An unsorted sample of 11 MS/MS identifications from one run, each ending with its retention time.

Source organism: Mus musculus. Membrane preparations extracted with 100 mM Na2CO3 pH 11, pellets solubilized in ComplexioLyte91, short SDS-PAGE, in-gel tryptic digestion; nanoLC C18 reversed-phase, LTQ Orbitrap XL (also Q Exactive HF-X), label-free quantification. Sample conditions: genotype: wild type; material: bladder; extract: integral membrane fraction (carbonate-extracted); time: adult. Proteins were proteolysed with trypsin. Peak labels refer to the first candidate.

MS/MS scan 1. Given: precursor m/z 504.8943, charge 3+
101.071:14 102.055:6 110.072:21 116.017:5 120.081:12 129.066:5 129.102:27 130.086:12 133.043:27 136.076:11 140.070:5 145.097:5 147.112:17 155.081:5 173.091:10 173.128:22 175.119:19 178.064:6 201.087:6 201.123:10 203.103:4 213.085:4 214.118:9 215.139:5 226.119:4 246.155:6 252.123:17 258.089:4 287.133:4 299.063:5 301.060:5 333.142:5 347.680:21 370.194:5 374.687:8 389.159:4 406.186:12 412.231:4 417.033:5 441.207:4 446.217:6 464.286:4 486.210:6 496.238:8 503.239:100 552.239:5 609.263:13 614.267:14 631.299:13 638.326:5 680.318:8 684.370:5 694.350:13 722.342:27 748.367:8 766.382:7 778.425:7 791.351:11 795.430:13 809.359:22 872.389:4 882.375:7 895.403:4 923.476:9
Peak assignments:
| m/z | ion |
|---|---|
| 101.071 | imm Q |
| 102.055 | imm E |
| 110.072 | imm H |
| 133.043 | imm C(cam) |
| 173.091 | a2 |
| 175.119 | y1 |
| 201.087 | b2 |
| 226.119 | int. QP |
| 246.155 | y2 |
| 252.123 | y4^2+ |
| 258.089 | int. PC[Carbamidomethyl] |
| 389.159 | y3-NH3 |
| 406.186 | y3 |
| 486.210 | y4-NH3 |
| 503.239 | y4 |
| 552.239 | b5 |
| 609.263 | b6 |
| 614.267 | y5-NH3 |
| 631.299 | y5 |
| 694.350 | a7 |
| 722.342 | b7 |
| 882.375 | b8 |
Candidate: AEVHDGLC[Carbamidomethyl]QPC[Carbamidomethyl]AR (confidence 0.99)
RT (min): 42.1

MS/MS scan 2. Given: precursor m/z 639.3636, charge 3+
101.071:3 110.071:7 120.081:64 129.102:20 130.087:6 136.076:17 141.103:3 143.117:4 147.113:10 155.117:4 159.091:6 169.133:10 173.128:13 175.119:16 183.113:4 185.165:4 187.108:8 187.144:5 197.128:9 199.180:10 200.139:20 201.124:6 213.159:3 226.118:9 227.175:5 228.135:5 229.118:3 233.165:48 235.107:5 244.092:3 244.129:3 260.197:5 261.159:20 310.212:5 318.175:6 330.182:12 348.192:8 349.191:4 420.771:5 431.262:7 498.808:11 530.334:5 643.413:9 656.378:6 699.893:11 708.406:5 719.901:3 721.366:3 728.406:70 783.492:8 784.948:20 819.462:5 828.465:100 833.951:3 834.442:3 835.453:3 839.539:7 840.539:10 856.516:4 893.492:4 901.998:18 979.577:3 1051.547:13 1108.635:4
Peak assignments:
| m/z | ion |
|---|---|
| 120.081 | imm F |
| 159.091 | imm W |
| 173.128 | int. SI-CO |
| 175.119 | y1 |
| 183.113 | int. SI-H2O |
| 185.165 | int. VL-CO |
| 187.108 | int. SV |
| 201.124 | int. SI |
| 213.159 | int. VL |
| 229.118 | int. VE |
| 233.165 | a2 |
| 235.107 | int. FS |
| 261.159 | b2 |
| 330.182 | b3-H2O |
| 348.192 | b3 |
| 498.808 | y8^2+ |
| 656.378 | y11^2+ |
| 699.893 | y12^2+ |
| 728.406 | y13^2+ |
| 783.492 | y6 |
| 784.948 | y14^2+ |
| 819.462 | y15-H2O^2+ |
| 828.465 | y15^2+ |
| 893.492 | y16-NH3^2+ |
| 901.998 | y16^2+ |
| 979.577 | y8-NH3 |
| 1108.635 | y9-NH3 |
Candidate: LFSIGSSVEGRPLWVLR (confidence 0.99)
Probably co-isolated: NELHNLLDKPQLQGIPVLVLGNK (4+, m/z 638.87): y1 147.113, b2 244.092, y3 318.175, y4 431.262, y6 643.413, b6 721.366, b7 834.442, y8 839.539
RT (min): 128.4

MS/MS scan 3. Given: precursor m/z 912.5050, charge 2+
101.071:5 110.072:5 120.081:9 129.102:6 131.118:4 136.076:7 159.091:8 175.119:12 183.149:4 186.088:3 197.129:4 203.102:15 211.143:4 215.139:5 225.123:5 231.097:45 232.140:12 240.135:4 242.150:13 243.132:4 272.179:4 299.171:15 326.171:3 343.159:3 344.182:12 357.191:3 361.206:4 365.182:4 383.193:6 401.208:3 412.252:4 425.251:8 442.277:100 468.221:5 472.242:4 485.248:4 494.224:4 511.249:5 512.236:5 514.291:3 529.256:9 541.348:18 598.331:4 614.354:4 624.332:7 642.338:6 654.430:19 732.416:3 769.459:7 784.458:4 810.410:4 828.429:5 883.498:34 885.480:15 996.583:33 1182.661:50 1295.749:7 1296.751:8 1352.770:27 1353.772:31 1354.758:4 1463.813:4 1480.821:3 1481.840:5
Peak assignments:
| m/z | ion |
|---|---|
| 101.071 | imm Q |
| 159.091 | imm W |
| 175.119 | y1 |
| 183.149 | int. PI-CO |
| 186.088 | int. QG |
| 197.129 | int. VP |
| 203.102 | a2 |
| 211.143 | int. PI |
| 215.139 | int. EL-CO |
| 225.123 | int. EL-H2O |
| 231.097 | b2 |
| 232.140 | y2 |
| 242.150 | int. LQ |
| 243.132 | int. EL |
| 299.171 | int. LQG |
| 326.171 | b3-H2O |
| 343.159 | int. IND |
| 344.182 | b3 |
| 357.191 | int. GLW |
| 412.252 | int. LQGL |
| 425.251 | y4-NH3 |
| 442.277 | y4 |
| 472.242 | b4 |
| 485.248 | int. QGLW |
| 511.249 | b5-H2O |
| 512.236 | b5-NH3 |
| 529.256 | b5 |
| 541.348 | y5 |
| 614.354 | a6 |
| 624.332 | b6-H2O |
| 642.338 | b6 |
| 654.430 | y6 |
| 769.459 | y7 |
| 810.410 | b7-H2O |
| 828.429 | b7 |
| 883.498 | y8 |
| 996.583 | y9 |
| 1182.661 | y10 |
| 1295.749 | y11 |
| 1296.751 | y11 M+1 |
| 1352.770 | y12 |
| 1353.772 | y12 M+1 |
| 1463.813 | y13-NH3 |
| 1480.821 | y13 |
Candidate: TELQGLWINDIVPIGR (confidence 0.99)
RT (min): 136.4

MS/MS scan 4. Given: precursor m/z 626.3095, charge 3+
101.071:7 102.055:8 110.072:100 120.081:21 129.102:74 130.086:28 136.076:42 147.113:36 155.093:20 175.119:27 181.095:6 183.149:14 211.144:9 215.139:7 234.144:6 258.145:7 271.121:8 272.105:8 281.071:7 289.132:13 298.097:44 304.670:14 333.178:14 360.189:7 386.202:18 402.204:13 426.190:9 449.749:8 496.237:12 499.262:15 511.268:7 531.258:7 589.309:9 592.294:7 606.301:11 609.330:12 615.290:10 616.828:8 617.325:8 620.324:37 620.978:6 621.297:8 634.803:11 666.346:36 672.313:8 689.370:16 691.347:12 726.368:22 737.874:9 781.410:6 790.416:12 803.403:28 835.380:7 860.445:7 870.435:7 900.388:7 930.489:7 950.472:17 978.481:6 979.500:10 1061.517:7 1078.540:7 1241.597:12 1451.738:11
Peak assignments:
| m/z | ion |
|---|---|
| 101.071 | imm Q |
| 102.055 | imm E |
| 110.072 | imm H |
| 120.081 | imm F |
| 129.102 | y1-H2O |
| 130.086 | y1-NH3 |
| 136.076 | imm Y |
| 147.113 | y1 |
| 183.149 | int. PI-CO |
| 211.144 | int. PI |
| 258.145 | y2-H2O |
| 289.132 | int. C[Carbamidomethyl]K |
| 298.097 | b2 |
| 333.178 | y3 |
| 402.204 | y7^2+ |
| 426.190 | b3 |
| 496.237 | y4 |
| 531.258 | y9-NH3^2+ |
| 592.294 | y5-NH3 |
| 606.301 | b9^2+ |
| 609.330 | y5 |
| 621.297 | y10^2+ |
| 634.803 | b10^2+ |
| 666.346 | y6 |
| 691.347 | b11^2+ |
| 726.368 | y12^2+ |
| 781.410 | y13-H2O^2+ |
| 790.416 | y13^2+ |
| 803.403 | y7 |
| 870.435 | y14^2+ |
| 950.472 | y8 |
| 1061.517 | y9-NH3 |
| 1078.540 | y9 |
| 1241.597 | y10 |
| 1451.738 | y12 |
Candidate: HC[Carbamidomethyl]KPIYQFHGLYGEK (confidence 0.99)
RT (min): 66.9

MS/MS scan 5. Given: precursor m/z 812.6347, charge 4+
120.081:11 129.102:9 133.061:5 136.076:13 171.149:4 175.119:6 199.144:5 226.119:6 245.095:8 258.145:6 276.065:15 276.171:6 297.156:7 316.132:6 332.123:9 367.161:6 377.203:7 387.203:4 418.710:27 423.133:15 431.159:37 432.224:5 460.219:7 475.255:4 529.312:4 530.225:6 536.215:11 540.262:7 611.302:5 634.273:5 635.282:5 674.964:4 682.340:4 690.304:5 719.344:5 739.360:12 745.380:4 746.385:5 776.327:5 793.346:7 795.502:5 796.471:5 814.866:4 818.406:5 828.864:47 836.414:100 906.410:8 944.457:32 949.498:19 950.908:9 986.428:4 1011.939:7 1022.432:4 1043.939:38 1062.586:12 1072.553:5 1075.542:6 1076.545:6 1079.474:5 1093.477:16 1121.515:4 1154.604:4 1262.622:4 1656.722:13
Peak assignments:
| m/z | ion |
|---|---|
| 120.081 | imm F |
| 129.102 | y1-H2O |
| 136.076 | imm Y |
| 226.119 | int. GAP |
| 245.095 | int. PM[Oxidation] |
| 258.145 | y2-H2O |
| 276.065 | b2 |
| 297.156 | int. PGAA |
| 316.132 | int. APM[Oxidation] |
| 377.203 | y3 |
| 418.710 | y8^2+ |
| 423.133 | b3 |
| 431.159 | int. PM[Oxidation]AD |
| 460.219 | int. PGAAY |
| 475.255 | y9^2+ |
| 530.225 | int. PM[Oxidation]ADV |
| 536.215 | b4 |
| 540.262 | y4 |
| 611.302 | y5 |
| 634.273 | b17^3+ |
| 635.282 | b5 |
| 682.340 | y6 |
| 739.360 | y7 |
| 793.346 | b14^2+ |
| 818.406 | y8-H2O |
| 828.864 | b15^2+ |
| 836.414 | y8 |
| 949.498 | y9 |
| 950.908 | b17^2+ |
| 986.428 | b18^2+ |
| 1043.939 | b19^2+ |
| 1062.586 | y10 |
| 1093.477 | b20^2+ |
| 1656.722 | b15 |
Candidate: DC[Carbamidomethyl]FIVYQGHHGDVGAPM[Oxidation]ADVILPGAAYTEK (confidence 0.99)
RT (min): 108.4

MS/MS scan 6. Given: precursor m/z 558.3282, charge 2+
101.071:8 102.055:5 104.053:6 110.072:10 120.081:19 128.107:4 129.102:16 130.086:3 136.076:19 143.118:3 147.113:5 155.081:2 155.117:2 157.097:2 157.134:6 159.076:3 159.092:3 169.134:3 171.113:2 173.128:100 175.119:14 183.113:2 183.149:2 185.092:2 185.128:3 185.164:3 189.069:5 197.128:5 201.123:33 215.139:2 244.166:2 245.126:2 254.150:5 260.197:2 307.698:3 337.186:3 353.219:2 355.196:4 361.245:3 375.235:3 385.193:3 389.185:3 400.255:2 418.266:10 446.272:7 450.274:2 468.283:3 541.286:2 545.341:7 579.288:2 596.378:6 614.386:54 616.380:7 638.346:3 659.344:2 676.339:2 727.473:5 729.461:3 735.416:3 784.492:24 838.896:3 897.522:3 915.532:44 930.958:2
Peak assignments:
| m/z | ion |
|---|---|
| 104.053 | imm M |
| 129.102 | y1-H2O |
| 130.086 | y1-NH3 |
| 143.118 | int. GL-CO |
| 147.113 | y1 |
| 157.097 | int. VG |
| 159.076 | int. GT |
| 169.134 | int. PV-CO |
| 171.113 | int. GL |
| 173.128 | a2 |
| 183.113 | b2-H2O |
| 189.069 | int. MG |
| 197.128 | int. PV |
| 201.123 | b2 |
| 215.139 | int. TL |
| 254.150 | int. PVG |
| 260.197 | y2 |
| 307.698 | y6^2+ |
| 355.196 | int. PVGT |
| 361.245 | y3 |
| 389.185 | b4 |
| 400.255 | y4-H2O |
| 418.266 | y4 |
| 468.283 | int. PVGTL |
| 596.378 | y6-H2O |
| 614.386 | y6 |
| 727.473 | y7 |
| 784.492 | y8 |
| 897.522 | y9-H2O |
| 915.532 | y9 |
Candidate: TVMGLPVGTLK (confidence 0.99)
Probably co-isolated: YSQTGNYELAVALSR (3+, m/z 557.95): y1 175.119, y3 375.235, y4 446.272, y5 545.341, y6 616.380, y7 729.461
RT (min): 96.5

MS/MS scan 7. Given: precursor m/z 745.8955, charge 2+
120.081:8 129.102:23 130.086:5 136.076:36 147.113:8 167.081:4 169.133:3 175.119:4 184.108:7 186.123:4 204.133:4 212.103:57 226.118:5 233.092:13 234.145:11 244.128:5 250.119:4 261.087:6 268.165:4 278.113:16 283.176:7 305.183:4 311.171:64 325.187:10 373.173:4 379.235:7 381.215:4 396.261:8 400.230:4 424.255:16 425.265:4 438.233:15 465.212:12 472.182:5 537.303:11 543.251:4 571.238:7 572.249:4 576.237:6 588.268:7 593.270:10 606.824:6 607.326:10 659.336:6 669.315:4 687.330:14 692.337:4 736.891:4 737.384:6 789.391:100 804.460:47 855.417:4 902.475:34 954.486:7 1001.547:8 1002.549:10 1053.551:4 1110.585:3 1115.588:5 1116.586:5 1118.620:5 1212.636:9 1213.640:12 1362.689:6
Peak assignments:
| m/z | ion |
|---|---|
| 120.081 | imm F |
| 129.102 | y1-H2O |
| 130.086 | y1-NH3 |
| 147.113 | y1 |
| 226.118 | b2-H2O |
| 234.145 | y2 |
| 244.128 | b2 |
| 268.165 | int. VPA |
| 325.187 | int. QVP |
| 373.173 | b3 |
| 381.215 | y3 |
| 424.255 | int. PAVVG |
| 438.233 | y4 |
| 537.303 | y5 |
| 571.238 | b5-NH3 |
| 588.268 | b5 |
| 659.336 | a6 |
| 669.315 | b6-H2O |
| 687.330 | b6 |
| 736.891 | precursor-H2O^2+ |
| 737.384 | precursor-NH3^2+ |
| 804.460 | y8 |
| 855.417 | b8 |
| 954.486 | b9 |
| 1053.551 | b10 |
| 1110.585 | b11 |
| 1118.620 | y11 |
| 1362.689 | y13 |
Candidate: KDESQVPAVVGFSK (confidence 0.99)
Probably co-isolated: YNPNVLPVQC[Carbamidomethyl]TGK (2+, m/z 745.38): y2 204.133, b2 278.113, y3 305.183, y4 465.212, y5 593.270, y6 692.337, y7 789.391, y8 902.475, y9 1001.547, y10 1115.588, y11 1212.636
RT (min): 71.3

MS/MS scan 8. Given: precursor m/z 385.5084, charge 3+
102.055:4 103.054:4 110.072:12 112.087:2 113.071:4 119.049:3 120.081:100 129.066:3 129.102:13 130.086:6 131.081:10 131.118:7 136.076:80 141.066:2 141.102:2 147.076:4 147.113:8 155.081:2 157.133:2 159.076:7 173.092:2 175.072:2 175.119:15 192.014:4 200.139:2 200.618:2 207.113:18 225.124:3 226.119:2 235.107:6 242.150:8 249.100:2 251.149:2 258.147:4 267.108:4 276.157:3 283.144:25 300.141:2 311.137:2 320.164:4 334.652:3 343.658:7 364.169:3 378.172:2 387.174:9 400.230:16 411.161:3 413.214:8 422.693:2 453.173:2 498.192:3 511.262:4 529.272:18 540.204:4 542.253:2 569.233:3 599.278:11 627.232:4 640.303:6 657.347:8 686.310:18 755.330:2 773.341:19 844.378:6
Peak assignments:
| m/z | ion |
|---|---|
| 102.055 | imm E |
| 110.072 | imm H |
| 120.081 | imm F |
| 129.102 | y1-H2O |
| 130.086 | y1-NH3 |
| 131.081 | int. AS-CO |
| 136.076 | imm Y |
| 141.066 | int. AS-H2O |
| 147.076 | int. SS-CO |
| 147.113 | y1 |
| 159.076 | int. AS |
| 175.072 | int. SS |
| 207.113 | y3^2+ |
| 235.107 | int. YA |
| 249.100 | int. EH-H2O |
| 258.147 | y2-H2O |
| 267.108 | int. EH |
| 276.157 | y2 |
| 283.144 | a2 |
| 300.141 | y5^2+ |
| 311.137 | b2 |
| 334.652 | y6-H2O^2+ |
| 343.658 | y6^2+ |
| 364.169 | b3-H2O |
| 378.172 | y7-H2O^2+ |
| 387.174 | y7^2+ |
| 411.161 | int. SGEH |
| 413.214 | y3 |
| 422.693 | y8^2+ |
| 453.173 | int. GEHE |
| 542.253 | y4 |
| 599.278 | y5 |
| 686.310 | y6 |
| 755.330 | y7-H2O |
| 773.341 | y7 |
| 844.378 | y8 |
Candidate: FYASSGEHEK (confidence 0.99)
RT (min): 25.0

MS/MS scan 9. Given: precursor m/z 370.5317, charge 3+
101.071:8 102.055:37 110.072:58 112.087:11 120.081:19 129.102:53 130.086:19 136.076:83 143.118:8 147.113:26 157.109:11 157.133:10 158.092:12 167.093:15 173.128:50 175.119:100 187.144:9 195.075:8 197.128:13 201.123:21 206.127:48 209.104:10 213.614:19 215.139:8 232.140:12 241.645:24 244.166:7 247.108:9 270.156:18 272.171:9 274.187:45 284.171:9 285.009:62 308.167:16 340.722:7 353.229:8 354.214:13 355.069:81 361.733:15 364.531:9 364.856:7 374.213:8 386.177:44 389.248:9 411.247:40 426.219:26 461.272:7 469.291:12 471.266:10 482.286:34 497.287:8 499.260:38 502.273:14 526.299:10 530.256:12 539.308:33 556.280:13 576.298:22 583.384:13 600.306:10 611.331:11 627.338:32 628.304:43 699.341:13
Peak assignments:
| m/z | ion |
|---|---|
| 102.055 | imm E |
| 110.072 | imm H |
| 112.087 | imm R-NH3 |
| 157.109 | y1-H2O |
| 158.092 | y1-NH3 |
| 175.119 | y1 |
| 206.127 | y3^2+ |
| 241.645 | y4^2+ |
| 274.187 | y2 |
| 364.531 | precursor-H2O^3+ |
| 364.856 | precursor-NH3^3+ |
| 386.177 | b3 |
| 411.247 | y3 |
| 471.266 | a4 |
| 482.286 | y4 |
| 499.260 | b4 |
| 600.306 | a5 |
| 611.331 | y5 |
| 628.304 | b5 |
| 699.341 | b6 |
Candidate: NRDLEAHVR (confidence 0.99)
RT (min): 26.3

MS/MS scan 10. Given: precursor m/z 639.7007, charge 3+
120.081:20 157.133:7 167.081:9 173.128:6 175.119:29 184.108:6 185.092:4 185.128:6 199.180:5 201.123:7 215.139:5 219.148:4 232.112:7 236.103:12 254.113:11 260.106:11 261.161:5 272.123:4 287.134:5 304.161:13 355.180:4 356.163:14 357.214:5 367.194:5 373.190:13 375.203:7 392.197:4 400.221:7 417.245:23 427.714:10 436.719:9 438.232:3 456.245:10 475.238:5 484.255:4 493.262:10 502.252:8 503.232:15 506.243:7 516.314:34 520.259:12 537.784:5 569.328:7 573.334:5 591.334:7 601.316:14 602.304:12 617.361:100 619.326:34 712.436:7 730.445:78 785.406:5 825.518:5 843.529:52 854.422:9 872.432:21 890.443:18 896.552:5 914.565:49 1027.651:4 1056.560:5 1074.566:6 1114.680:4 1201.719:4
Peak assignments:
| m/z | ion |
|---|---|
| 120.081 | imm F |
| 157.133 | int. IA-CO |
| 167.081 | int. PS-H2O |
| 173.128 | int. SI-CO |
| 175.119 | y1 |
| 185.092 | int. PS |
| 185.128 | int. IA |
| 201.123 | int. SI |
| 215.139 | int. LT |
| 232.112 | a2 |
| 254.113 | int. PSS-H2O |
| 260.106 | b2 |
| 261.161 | int. IF |
| 272.123 | int. PSS |
| 287.134 | y2-NH3 |
| 304.161 | y2 |
| 355.180 | b3-H2O |
| 356.163 | b3-NH3 |
| 357.214 | y6-NH3^2+ |
| 373.190 | b3 |
| 392.197 | int. MIF |
| 400.221 | y3-NH3 |
| 417.245 | y3 |
| 456.245 | int. PSSIA |
| 502.252 | b4-H2O |
| 503.232 | b4-NH3 |
| 516.314 | y4 |
| 520.259 | b4 |
| 569.328 | int. PSSIAL |
| 591.334 | a5 |
| 601.316 | b5-H2O |
| 602.304 | b5-NH3 |
| 617.361 | y5 |
| 619.326 | b5 |
| 712.436 | y6-H2O |
| 730.445 | y6 |
| 785.406 | b7-H2O |
| 825.518 | y7-H2O |
| 843.529 | y7 |
| 872.432 | b8-H2O |
| 890.443 | b8 |
| 896.552 | y8-H2O |
| 914.565 | y8 |
| 1027.651 | y9 |
| 1056.560 | b10-H2O |
| 1074.566 | b10 |
| 1114.680 | y10 |
| 1201.719 | y11 |
Candidate: QMIFVPSSIALLTVLER (confidence 0.99)
RT (min): 141.8

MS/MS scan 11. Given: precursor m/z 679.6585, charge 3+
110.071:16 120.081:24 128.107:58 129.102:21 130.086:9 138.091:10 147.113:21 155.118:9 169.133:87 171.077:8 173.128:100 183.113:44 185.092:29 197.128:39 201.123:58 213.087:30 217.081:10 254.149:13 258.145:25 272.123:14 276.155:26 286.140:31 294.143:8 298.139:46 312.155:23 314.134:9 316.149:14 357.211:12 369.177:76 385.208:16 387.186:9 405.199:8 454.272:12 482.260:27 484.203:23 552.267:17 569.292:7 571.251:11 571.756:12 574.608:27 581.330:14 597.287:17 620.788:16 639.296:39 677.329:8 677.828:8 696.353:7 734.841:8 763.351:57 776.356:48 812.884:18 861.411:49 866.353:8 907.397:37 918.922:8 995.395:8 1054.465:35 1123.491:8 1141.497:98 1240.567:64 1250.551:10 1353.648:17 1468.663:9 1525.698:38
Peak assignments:
| m/z | ion |
|---|---|
| 110.071 | imm H |
| 120.081 | imm F |
| 129.102 | y1-H2O |
| 130.086 | y1-NH3 |
| 147.113 | y1 |
| 169.133 | int. PV-CO |
| 173.128 | a2 |
| 183.113 | b2-H2O |
| 185.092 | int. DP-CO |
| 197.128 | int. PV |
| 201.123 | b2 |
| 213.087 | int. DP |
| 217.081 | int. TD |
| 254.149 | int. PVG |
| 258.145 | y2-H2O |
| 272.123 | int. VGD |
| 276.155 | y2 |
| 286.140 | int. GDI |
| 298.139 | b3-H2O |
| 312.155 | int. DPV |
| 314.134 | int. TDP |
| 316.149 | b3 |
| 369.177 | int. DPVG |
| 385.208 | int. VGDI |
| 387.186 | y3-H2O |
| 405.199 | y3 |
| 482.260 | int. PVGDI |
| 552.267 | y4 |
| 569.292 | b6 |
| 571.251 | y9^2+ |
| 571.756 | y9^2+ M+1 |
| 574.608 | y15^3+ |
| 581.330 | int. PVGDIV |
| 620.788 | y10^2+ |
| 639.296 | y5 |
| 677.329 | y11^2+ |
| 677.828 | y11^2+ M+1 |
| 734.841 | y12^2+ |
| 763.351 | y13^2+ |
| 776.356 | y6 |
| 812.884 | y14^2+ |
| 861.411 | y15^2+ |
| 907.397 | y7 |
| 918.922 | y16^2+ |
| 1054.465 | y8 |
| 1123.491 | y9-H2O |
| 1141.497 | y9 |
| 1240.567 | y10 |
| 1353.648 | y11 |
| 1468.663 | y12 |
| 1525.698 | y13 |
Candidate: VTDPVGDIVSFMHSFEEK (confidence 0.99)
RT (min): 140.5